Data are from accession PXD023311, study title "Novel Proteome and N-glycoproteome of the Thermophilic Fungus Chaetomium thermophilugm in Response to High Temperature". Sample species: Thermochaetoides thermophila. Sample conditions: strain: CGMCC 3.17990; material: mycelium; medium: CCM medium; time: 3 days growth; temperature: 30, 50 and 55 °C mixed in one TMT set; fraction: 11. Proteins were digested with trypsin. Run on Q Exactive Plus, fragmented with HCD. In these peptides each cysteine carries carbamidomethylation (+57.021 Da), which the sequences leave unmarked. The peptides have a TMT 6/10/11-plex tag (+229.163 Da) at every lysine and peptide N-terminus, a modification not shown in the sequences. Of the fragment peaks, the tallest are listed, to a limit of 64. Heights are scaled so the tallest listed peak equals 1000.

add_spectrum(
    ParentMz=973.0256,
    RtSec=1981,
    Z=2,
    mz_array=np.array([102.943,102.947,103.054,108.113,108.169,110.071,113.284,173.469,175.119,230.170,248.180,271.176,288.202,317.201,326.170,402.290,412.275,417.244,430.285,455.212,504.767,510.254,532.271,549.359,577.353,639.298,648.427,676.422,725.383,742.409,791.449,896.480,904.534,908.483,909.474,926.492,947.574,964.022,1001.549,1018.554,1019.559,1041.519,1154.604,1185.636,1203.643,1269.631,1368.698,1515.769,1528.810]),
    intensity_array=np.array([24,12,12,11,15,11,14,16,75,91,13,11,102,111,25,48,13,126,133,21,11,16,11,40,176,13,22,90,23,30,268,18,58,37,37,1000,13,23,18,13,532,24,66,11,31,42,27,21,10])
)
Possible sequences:
  SLFVDLDPSPIDEIR [99%]
PTMs: only the fixed ones; Mass error: -2.1 ppm; Backbone bonds with an ion: 12 of 14; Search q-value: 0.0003; Taxon: Chaetomium thermophilum; Observed mass: 1944.037 Da; Stretches of unproven order: P8-S9, P10-I11
Peak labels: y1+ (175.119); y2+ (288.202); y3+ (417.244); y4+ (532.271); y6+ (742.409); y8+ (926.492); y9+ (1041.519); y10+ (1154.604); y11+ (1269.631); y12+ (1368.698); y13+ (1515.769); b1+ (317.201); b2+ (430.285); b3+ (577.353); b4+ (676.422); b5+ (791.449); b6+ (904.534); b7+ (1019.559); b9+ (1203.643); b12+ (1528.810); y2-NH3+ (271.176); y6-NH3+ (725.383); y8-H2O+ (908.483); y8-NH3+ (909.474); b2-H2O+ (412.275); b7-H2O+ (1001.549); b9-H2O+ (1185.636); a2+ (402.290); a3+ (549.359); a4+ (648.427); parent-H2O++ (964.022); LDP internal (326.170); PIDE internal (455.212); PSPID internal (510.254); PSPIDE internal (639.298); tag ion (230.170)